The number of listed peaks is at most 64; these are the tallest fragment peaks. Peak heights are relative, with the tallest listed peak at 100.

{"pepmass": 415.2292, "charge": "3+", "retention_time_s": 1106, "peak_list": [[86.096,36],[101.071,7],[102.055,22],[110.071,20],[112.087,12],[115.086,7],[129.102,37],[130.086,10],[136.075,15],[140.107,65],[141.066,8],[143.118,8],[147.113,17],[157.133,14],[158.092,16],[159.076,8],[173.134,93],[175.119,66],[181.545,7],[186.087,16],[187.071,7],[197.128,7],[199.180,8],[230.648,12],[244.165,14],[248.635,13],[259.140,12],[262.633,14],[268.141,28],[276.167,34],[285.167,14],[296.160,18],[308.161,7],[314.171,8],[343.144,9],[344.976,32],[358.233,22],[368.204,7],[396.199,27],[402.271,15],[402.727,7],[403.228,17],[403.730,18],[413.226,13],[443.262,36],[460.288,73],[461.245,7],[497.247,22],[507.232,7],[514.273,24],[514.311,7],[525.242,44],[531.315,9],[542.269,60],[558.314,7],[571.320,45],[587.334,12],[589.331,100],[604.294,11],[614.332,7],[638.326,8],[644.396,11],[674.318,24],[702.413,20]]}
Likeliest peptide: QRQELEK[+56.0262]TR, probability 0.90
Modifications: propionylation on K7; Monoisotopic mass: 1242.6680 Da; Explained intensity: 55%; Cleavages seen: 8 of 8; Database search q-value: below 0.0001; Protein match: Myosin-9 (MYH9, P35579); Taxon: Homo sapiens; Order not fixed by the main ion series: none
Fragment annotation: y1 175.119, y2 276.167, y3 460.288, y3^2+ 230.648, y4 589.331, y5 702.413, y8^2+ 558.314, b2 285.167, b3 413.226, b4 542.269, y1-NH3 158.092, y2-NH3 259.140, y3-NH3 443.262, y4-H2O 571.320, b2-NH3 268.141, b3-NH3 396.199, b4-NH3 525.242, b4-H2O^2+ 262.633, b5-NH3 638.326, a1 101.071, a4 514.273, internal EK[+56.0262]-H2O 296.160, internal EK[+56.0262] 314.171, Imm-L/I 86.096, Imm-E 102.055, Imm-R-NH3 112.087

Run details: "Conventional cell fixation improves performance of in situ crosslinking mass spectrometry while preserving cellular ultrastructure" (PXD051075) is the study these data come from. The study covers Escherichia coli and Homo sapiens. The sample: strain: A549; material: cells; treatment: 4% formaldehyde fixation; dose: 1 mM labeling reagent; time: 30 min labeling; medium: Ham's F-12K with 10% FBS. Proteins were proteolysed with trypsin. Spectra from Orbitrap Eclipse, fragmentation method HCD.